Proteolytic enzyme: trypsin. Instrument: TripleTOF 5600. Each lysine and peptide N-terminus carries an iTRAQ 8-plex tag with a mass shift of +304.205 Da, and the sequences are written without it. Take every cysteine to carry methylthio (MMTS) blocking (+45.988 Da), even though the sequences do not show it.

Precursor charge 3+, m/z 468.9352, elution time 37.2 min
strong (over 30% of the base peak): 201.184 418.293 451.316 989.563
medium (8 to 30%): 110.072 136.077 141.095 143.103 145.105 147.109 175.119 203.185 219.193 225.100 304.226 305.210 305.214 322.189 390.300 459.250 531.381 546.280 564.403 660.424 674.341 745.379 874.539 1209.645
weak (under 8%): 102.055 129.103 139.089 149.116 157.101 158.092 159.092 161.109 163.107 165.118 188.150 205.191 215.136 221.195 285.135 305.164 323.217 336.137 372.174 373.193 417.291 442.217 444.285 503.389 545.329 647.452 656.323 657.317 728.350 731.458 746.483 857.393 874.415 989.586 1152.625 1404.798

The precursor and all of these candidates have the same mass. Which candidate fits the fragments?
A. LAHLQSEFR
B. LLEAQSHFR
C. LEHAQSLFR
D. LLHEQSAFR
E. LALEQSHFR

Choice B, LLEAQSHFR. A count of matched b and y ions gives 3 for A, 12 for B, 3 for C, 5 for D and 7 for E.

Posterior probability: 0.99
Ion assignments:
175.119  y1
322.189  y2
459.250  y3
546.280  y4
674.341  y5
745.379  y6
373.193  y6^2
874.415  y7
418.293  b1
531.381  b2
660.424  b3
731.458  b4
158.092  y1-17
305.164  y2-17
442.217  y3-17
656.323  y5-18
657.317  y5-17
728.350  y6-17
857.393  y7-17
390.300  a1
503.389  a2
1404.798  prec
225.100  internal SH
285.135  internal HF
102.055  imm E
110.072  imm H
305.214  intact tag